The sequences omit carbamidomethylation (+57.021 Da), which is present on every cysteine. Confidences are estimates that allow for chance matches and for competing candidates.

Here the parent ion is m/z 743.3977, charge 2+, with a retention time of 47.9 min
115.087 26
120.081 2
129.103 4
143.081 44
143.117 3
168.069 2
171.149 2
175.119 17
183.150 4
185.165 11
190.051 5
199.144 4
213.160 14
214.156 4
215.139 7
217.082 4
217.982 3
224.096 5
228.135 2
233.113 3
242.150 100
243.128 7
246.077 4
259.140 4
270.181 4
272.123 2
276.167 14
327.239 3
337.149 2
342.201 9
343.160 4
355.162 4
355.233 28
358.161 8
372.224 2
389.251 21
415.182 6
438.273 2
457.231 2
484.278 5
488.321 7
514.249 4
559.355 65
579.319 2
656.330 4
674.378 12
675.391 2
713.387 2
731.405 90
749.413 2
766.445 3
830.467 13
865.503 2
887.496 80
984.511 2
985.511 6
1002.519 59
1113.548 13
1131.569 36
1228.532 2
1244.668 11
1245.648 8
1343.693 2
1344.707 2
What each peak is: 175.12 = y1 +R, 276.17 = y2 +T, 389.25 = y3 +L, 488.32 = y4 +V, 559.36 = y5 +A, 674.38 = y6 +D, 731.41 = y7 +G, 830.47 = y8 +V, 887.50 = y9 +G, 1002.52 = y10 +D, 1131.57 = y11 +E, 1244.67 = y12 +I, 143.08 = b1 +(carb)-V, 242.15 = b2 +V, 355.23 = b3 +I, 484.28 = b4 +E, 656.33 = b6 +DG, 259.14 = y2-NH3, 372.22 = y3-NH3, 713.39 = y7-H2O, 984.51 = y10-H2O, 985.51 = y10-NH3, 1113.55 = y11-H2O, 115.09 = a1, 214.16 = a2, 327.24 = a3, 185.17 = int. VI-CO, 213.16 = int. VI, 215.14 = int. LT, 272.12 = int. DGV, 342.20 = int. VIE, 343.16 = int. VGDA, 358.16 = int. IED, 415.18 = int. IEDG, 457.23 = int. VIED
Potential peptides:
1) (carb)-VVIEDGVGDAVLTR 0.90
Modifications: carbamylation on the N-terminus
Elemental formula: C63H108N18O23
Monoisotopic mass: 1484.7835 Da
Precursor error: -1.8 ppm
Share of listed intensity explained: 89%
Bonds covered: 13 of 13
Protein match: Complement C3 (C3, P01027)
Protein positions: 292-305
Organism: Mus musculus
Observed mass: 1484.781 Da
Stretches of unproven order: none

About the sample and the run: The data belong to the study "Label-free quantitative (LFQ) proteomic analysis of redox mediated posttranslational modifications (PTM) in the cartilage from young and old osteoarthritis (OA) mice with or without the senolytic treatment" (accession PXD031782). Origin (species): Mus musculus. The sample: strain: C57BL/6; material: knee joint cartilage; health: osteoarthritis (anterior cruciate ligament transection). Digested with trypsin. Instrument used: Q Exactive HF.